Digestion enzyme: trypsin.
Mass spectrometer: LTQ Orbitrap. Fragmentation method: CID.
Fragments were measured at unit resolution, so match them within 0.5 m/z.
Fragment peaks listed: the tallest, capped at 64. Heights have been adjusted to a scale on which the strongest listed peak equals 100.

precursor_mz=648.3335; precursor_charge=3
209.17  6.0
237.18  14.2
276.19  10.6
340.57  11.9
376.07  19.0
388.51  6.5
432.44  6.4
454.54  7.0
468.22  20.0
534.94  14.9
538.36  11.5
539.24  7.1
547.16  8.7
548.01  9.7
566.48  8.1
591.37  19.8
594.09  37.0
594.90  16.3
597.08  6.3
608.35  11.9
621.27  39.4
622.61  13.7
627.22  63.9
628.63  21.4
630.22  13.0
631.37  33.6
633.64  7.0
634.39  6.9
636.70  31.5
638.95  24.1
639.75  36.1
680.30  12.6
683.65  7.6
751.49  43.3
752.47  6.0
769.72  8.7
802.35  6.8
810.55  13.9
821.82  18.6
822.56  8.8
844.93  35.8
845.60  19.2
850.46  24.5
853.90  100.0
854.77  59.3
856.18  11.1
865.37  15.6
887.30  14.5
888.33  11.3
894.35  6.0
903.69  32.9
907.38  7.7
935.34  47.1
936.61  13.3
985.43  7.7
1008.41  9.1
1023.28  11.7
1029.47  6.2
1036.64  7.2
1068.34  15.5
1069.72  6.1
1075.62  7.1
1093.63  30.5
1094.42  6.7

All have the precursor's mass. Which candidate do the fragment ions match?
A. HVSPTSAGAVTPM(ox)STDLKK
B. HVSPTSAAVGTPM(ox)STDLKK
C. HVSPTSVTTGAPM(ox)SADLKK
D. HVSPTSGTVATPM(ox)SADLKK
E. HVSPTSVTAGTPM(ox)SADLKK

The answer is B, HVSPTSAAVGTPM(ox)STDLKK. Series b and y, matched ions: 14 for A, 20 for B, 5 for C, 7 for D and 5 for E.

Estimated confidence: 99%
Fragment matches:
| m/z | ion |
|---|---|
| 209.17 | a(2)+ |
| 237.18 | b(2)+ |
| 388.51 | y(3)+ |
| 454.54 | b(10)++ |
| 538.36 | y(10)-H2O++ |
| 547.16 | y(10)++ |
| 591.37 | b(6)-H2O+ |
| 627.22 | b(13)++ |
| 680.30 | b(7)+ |
| 751.49 | b(8)+ |
| 752.47 | b(8)+ iso1 |
| 810.55 | y(16)++ |
| 850.46 | b(9)+ |
| 853.90 | y(17)++ |
| 903.69 | y(18)++ |
| 907.38 | b(10)+ |
| 935.34 | y(8)+ |
| 1008.41 | b(11)+ |
| 1036.64 | y(9)+ |
| 1075.62 | y(10)-H2O+ |
| 1093.63 | y(10)+ |